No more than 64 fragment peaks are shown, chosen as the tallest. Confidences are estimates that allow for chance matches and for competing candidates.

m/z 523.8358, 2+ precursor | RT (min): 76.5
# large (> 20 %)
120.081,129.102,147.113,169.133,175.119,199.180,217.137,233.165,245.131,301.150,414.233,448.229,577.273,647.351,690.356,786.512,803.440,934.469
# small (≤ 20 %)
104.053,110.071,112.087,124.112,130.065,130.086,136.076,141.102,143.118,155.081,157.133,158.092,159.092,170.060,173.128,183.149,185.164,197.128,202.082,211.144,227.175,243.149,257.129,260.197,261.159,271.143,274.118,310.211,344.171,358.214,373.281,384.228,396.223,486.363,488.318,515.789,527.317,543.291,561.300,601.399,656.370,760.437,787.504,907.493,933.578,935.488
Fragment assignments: 120.081 = imm F | 129.102 = y_1-H2O | 130.086 = y_1-NH3 | 147.113 = y_1 | 233.165 = a_2 | 243.149 = b_2-H2O | 260.197 = y_2 | 261.159 = b_2 | 301.150 = internal SNV | 373.281 = y_3 | 414.233 = internal SNVL | 486.363 = y_4 | 543.291 = b_5-H2O | 561.300 = b_5 | 656.370 = b_6-H2O | 786.512 = y_7 | 933.578 = y_8
Best match: LFSNVLILK
Posterior probability: 0.99
Next best: n/a
Modifications: none
Precursor error: +3.3 ppm
Backbone bonds with an ion: 6 of 8
Protein: Zinc finger homeobox protein 4 (ZFHX4, Q86UP3)
Position in protein: 1909-1917
Species: Homo sapiens
Neutral mass: 1045.657 Da
Probably mixed in: LMLLESWR (2+), giving 175.119 = y_1 | 245.131 = b_2 | 358.214 = b_3 | 448.229 = y_3 | 577.273 = y_4 | 690.356 = y_5 | 803.440 = y_6

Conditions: The sample is from Homo sapiens. Androgen-sensitive VCaP prostate cancer cells were stimulated with the synthetic androgen R1881 and treated with the AR antagonist darolutamide, and profiled by label-free proteomics at two time points. The study compares protein responses with transcript responses to androgen stimulation and AR inhibition. Experimental condition: strain: VCaP; material: prostate cancer cell line. The proteins were cleaved with trypsin. The instrument in this experiment was Q Exactive Plus; ions were fragmented by HCD.